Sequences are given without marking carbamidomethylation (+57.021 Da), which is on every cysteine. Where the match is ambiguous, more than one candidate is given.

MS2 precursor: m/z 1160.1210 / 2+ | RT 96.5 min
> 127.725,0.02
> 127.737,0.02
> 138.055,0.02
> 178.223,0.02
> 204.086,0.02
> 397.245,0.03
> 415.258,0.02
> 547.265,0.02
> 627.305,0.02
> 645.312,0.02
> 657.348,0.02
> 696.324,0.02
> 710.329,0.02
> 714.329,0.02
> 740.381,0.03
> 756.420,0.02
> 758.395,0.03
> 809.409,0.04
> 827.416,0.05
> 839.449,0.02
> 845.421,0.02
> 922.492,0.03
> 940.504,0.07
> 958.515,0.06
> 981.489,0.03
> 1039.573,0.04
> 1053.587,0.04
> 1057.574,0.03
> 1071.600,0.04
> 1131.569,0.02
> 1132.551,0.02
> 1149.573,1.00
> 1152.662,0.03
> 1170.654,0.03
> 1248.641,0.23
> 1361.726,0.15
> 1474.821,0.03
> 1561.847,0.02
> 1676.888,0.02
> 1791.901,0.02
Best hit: LSLTLDDSLLVPAGTLYGWER (confidence 99%)
Calculated mass: 2318.2158 Da; Share of listed intensity explained: 85%; Bonds covered: 11 of 20; Residues the ladder does not order: L1-T4, P12-A13, G14-L16, G18-R21
Identified fragments:
397.245: b4-H2O
415.258: b4
547.265: y4
710.329: y5
740.381: b7-H2O
758.395: b7
827.416: b8-H2O
845.421: b8
940.504: b9-H2O
958.515: b9
981.489: y8
1053.587: b10-H2O
1071.600: b10
1131.569: y10-H2O
1132.551: y10-NH3
1149.573: y10
1152.662: b11-H2O
1170.654: b11
1248.641: y11
1361.726: y12
1474.821: y13
1561.847: y14
1676.888: y15
1791.901: y16

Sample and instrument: The proteins had been digested by trypsin. Which instrument and fragmentation? Orbitrap Fusion Lumos and HCD.